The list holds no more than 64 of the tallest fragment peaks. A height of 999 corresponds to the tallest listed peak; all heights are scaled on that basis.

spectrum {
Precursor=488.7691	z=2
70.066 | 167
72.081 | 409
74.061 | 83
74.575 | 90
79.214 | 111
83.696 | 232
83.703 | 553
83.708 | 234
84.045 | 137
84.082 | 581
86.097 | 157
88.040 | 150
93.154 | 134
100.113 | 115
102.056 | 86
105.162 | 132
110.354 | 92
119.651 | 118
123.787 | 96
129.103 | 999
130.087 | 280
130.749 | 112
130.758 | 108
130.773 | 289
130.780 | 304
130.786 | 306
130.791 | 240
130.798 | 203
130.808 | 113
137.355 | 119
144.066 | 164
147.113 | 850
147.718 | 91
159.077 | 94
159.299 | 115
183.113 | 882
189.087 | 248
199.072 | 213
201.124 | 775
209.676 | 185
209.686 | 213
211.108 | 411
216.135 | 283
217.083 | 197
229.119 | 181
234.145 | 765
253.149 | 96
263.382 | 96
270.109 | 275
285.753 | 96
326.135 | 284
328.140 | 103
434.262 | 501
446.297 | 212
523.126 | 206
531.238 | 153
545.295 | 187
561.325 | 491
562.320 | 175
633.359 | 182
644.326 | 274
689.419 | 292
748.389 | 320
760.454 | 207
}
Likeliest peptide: DTAKDLVSK
Assignment confidence: secure, 99%
Also possible: none
Mods: none
Formula: C41H73N11O16
Calculated monoisotopic mass: 975.5237 Da
Explained intensity: 43%
Backbone bonds with an ion: 7 of 8
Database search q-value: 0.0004
Neutral mass: 975.524 Da
Fragment assignments:
ion	m/z
imm. V	72.081
imm. T	74.061
imm. K-NH3	84.082
imm. L/I	86.097
a1	88.040
y1-H2O	129.103
y1-NH3	130.087
y1	147.113
a2	189.087
b2-H2O	199.072
y2-H2O	216.135
b2	217.083
y2	234.145
b3-H2O	270.109
y4	446.297
b5	531.238
y5	561.325
b6	644.326
y6	689.419
y7	760.454

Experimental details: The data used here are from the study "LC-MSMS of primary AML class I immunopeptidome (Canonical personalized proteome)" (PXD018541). organism=Homo sapiens. Sample conditions: material: leukemic blasts; clinical group: acute myeloid leukemia; extract: MHC class I peptides. Was there a digestion step? No, the peptides were measured without protease treatment. Mass spectrometer used: Q Exactive HF.